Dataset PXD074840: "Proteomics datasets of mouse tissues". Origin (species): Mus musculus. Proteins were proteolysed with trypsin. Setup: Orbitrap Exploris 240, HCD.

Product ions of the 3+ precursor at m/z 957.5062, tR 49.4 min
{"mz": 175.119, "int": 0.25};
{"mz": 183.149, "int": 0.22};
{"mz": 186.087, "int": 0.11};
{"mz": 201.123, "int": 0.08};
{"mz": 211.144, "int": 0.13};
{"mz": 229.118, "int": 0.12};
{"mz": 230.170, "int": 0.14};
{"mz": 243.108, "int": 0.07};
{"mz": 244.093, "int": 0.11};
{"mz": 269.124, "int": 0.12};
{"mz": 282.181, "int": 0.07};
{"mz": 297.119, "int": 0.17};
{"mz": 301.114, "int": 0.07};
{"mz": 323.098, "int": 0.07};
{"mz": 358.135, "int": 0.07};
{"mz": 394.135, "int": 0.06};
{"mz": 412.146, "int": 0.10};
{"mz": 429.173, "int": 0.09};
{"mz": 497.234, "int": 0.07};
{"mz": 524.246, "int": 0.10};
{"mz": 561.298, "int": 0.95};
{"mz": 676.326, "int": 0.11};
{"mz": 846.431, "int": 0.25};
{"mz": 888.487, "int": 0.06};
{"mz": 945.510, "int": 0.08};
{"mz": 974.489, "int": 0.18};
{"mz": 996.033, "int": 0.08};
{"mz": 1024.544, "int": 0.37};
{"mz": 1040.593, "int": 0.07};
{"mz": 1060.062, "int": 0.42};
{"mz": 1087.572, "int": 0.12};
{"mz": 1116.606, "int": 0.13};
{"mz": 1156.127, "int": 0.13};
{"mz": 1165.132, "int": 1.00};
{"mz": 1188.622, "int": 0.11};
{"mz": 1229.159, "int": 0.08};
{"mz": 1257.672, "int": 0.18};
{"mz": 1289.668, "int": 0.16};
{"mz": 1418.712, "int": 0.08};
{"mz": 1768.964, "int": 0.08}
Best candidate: LDQGGAPLAGTNK(tmt)ETTIQGLDGLSER
Confidence: firm, 99%
Modified residues: a TMT 6/10/11-plex tag on K13 | Monoisotopic mass: 2869.4984 Da | Explained intensity: 88% | Species: Mus musculus
Marked peaks: y1+ (175.119), internal-PL-CO (183.149), internal-QG (186.087), a2+ (201.123), internal-PL (211.144), b2+ (229.118), whole tag (230.170), internal-QGG (243.108), internal-DQ (244.093), internal-APL (282.181), internal-DQG (301.114), internal-DQGG (358.135), b6-H2O+ (524.246), y5+ (561.298), y6+ (676.326), y8+ (846.431), y14++ (888.487), y15++ (945.510), y9+ (974.489), y16++ (996.033), y17++ (1024.544), y18++ (1060.062), y10+ (1087.572), y19++ (1116.606), y20-H2O++ (1156.127), y20++ (1165.132), y11+ (1188.622), y22++ (1229.159), y23++ (1257.672), y12+ (1289.668), y13+ (1418.712)